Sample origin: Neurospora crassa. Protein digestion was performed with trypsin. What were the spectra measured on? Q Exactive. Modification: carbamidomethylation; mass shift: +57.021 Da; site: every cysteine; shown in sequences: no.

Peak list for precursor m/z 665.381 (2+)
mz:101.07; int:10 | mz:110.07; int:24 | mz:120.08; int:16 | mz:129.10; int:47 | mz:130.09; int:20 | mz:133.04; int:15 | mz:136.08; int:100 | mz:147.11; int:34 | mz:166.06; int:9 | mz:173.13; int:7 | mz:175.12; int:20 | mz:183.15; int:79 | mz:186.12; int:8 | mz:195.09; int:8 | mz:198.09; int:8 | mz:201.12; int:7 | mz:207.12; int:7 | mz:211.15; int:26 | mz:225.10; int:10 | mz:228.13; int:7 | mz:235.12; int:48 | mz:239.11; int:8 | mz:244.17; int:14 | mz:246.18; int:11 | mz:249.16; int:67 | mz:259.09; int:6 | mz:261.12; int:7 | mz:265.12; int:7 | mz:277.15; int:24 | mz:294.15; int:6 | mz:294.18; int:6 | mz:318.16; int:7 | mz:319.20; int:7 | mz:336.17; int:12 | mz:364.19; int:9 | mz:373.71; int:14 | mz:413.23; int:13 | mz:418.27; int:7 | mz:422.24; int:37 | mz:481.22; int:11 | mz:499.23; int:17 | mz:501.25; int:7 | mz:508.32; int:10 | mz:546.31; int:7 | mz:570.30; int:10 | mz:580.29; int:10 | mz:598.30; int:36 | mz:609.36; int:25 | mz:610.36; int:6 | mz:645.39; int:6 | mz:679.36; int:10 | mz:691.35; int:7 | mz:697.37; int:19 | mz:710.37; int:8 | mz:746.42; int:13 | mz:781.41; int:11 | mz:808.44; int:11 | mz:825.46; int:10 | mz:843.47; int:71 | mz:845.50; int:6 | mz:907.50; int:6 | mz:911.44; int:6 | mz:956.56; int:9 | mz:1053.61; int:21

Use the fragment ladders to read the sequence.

Precursor m/z 665.381 at 2+ works out to 1328.747 Da neutral mass.

Series: y; read from: C-terminus; start: water plus a proton (19.018):
y1 147.11: +128.09 = K
y2 246.18: +99.07 = V
y4 508.32: +262.14 = tentatively V + Y, order unknown
y5 609.36: +101.04 = T
y6 746.42: +137.06 = H
y7 843.47: +97.05 = P
y8 956.56: +113.09 = L/I
y9 1053.61: +97.05 = P
From: last y ion; to: whole peptide (MH+); difference: 276.14 = tentatively L/I + Y, order unknown

Result: <276.14>PLPHT<262.14>VK, incomplete where a mass is shown. L = Leu or Ile.

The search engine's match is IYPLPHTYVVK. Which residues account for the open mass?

276.14 Da is IY, whose residues add up to 276.147.
262.14 Da is YV, whose residues add up to 262.132.
Calculated mass 1328.749 Da; observed 1328.747 Da.

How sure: near certain
Matched peaks: y(1) at 147.11; y(2) at 246.18; y(4) at 508.32; y(5) at 609.36; y(6) at 746.42; y(6)^2+ at 373.71; y(7) at 843.47; y(7)^2+ at 422.24; y(8) at 956.56; y(9) at 1053.61; b(2) at 277.15; y(1)-H2O at 129.10; y(1)-NH3 at 130.09; y(7)-H2O at 825.46; y(7)-H2O^2+ at 413.23; a(2) at 249.16; int PL-CO at 183.15; int PH-CO at 207.12; int PL at 211.15; int PH at 235.12; int HT at 239.11; int YP at 261.12; int TY at 265.12; int PHT-H2O at 318.16; int PHT at 336.17; int TYV at 364.19; int PHTY at 499.23; int HTYV at 501.25; int PLPHT at 546.31; int PHTYV at 598.30; int PHTYVV at 697.37; immonium H at 110.07; immonium Y at 136.08